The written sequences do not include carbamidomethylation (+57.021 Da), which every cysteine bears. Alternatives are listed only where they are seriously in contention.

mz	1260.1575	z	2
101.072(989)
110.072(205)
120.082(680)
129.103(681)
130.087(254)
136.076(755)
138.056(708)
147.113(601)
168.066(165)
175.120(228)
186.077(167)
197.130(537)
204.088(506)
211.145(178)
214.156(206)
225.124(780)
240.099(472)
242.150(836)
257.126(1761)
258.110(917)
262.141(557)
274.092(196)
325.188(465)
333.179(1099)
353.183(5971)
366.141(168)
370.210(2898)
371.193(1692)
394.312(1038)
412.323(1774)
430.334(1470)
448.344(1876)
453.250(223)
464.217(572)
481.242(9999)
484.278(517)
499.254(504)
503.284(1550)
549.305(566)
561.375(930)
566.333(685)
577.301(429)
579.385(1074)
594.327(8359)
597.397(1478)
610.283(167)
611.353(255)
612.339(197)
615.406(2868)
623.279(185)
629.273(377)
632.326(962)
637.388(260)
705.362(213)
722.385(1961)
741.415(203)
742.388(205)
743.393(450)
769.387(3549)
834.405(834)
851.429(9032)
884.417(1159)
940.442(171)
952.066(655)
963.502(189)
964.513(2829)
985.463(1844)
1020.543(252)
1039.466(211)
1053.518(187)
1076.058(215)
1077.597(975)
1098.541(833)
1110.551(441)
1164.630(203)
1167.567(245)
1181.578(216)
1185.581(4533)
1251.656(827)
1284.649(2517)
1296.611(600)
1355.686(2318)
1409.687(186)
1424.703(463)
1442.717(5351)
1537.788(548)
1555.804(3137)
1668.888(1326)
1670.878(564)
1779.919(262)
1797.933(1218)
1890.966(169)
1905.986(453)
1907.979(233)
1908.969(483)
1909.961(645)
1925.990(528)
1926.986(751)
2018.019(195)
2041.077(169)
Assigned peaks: 147.11 -> y_1 | 262.14 -> y_2 | 333.18 -> y_3 | 503.28 -> y_5 | 632.33 -> y_6 | 769.39 -> y_7 | 884.42 -> y_8 | 985.46 -> y_9 | 1098.54 -> y_10 | 1185.58 -> y_11 | 1284.65 -> y_12 | 1355.69 -> y_13 | 1442.72 -> y_14 | 1555.80 -> y_15 | 1668.89 -> y_16 | 1797.93 -> y_17 | 1925.99 -> y_18 | 963.50 -> y_18²⁺ | 225.12 -> b_2 | 353.18 -> b_3 | 481.24 -> b_4 | 594.33 -> b_5 | 722.39 -> b_6 | 851.43 -> b_7 | 964.51 -> b_8 | 1077.60 -> b_9 | 1164.63 -> b_10 | 129.10 -> y_1-H2O | 130.09 -> y_1-NH3 | 1167.57 -> y_11-H2O | 1424.70 -> y_14-H2O | 1537.79 -> y_15-H2O | 1779.92 -> y_17-H2O | 1907.98 -> y_18-H2O | 1908.97 -> y_18-NH3 | 464.22 -> b_4-NH3 | 577.30 -> b_5-NH3 | 705.36 -> b_6-NH3 | 834.41 -> b_7-NH3 | 197.13 -> a_2 | 325.19 -> a_3 | 453.25 -> a_4 | 566.33 -> a_5 | 1251.66 -> precursor-NH3²⁺ | 214.16 -> internal-LQ-CO | 240.10 -> internal-QE-H2O | 242.15 -> internal-LQ | 257.13 -> internal-QQ | 258.11 -> internal-QE | 370.21 -> internal-LQQ | 371.19 -> internal-LQE | 484.28 -> internal-LQEL | 499.25 -> internal-QLQE | 101.07 -> imm. Q | 110.07 -> imm. H | 1909.96 -> y_18-NH3 M+1 | 1926.99 -> y_18 M+1
ID: (-17.03)-QLQQLQELLSAVSLTDHEGLADK (0.99)
Calculated monoisotopic mass: 2518.2915 Da
Explained intensity: 80%
Protein: Autophagy-related protein 2 homolog A (ATG2A, Q2TAZ0)
Protein positions: 293-315
Species: Homo sapiens
Measured neutral mass: 2518.300 Da
Order taken from the database: Q1-L2, G19-L20

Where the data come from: Biological source: Homo sapiens. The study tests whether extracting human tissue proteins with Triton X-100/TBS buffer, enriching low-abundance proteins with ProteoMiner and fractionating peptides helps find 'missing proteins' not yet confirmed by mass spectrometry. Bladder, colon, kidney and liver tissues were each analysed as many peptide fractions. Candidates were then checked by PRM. Conditions of this sample: material: bladder tissue; method: LC-MS/MS, Q Exactive HF. Cleaved with trypsin. Which fragmentation method? HCD.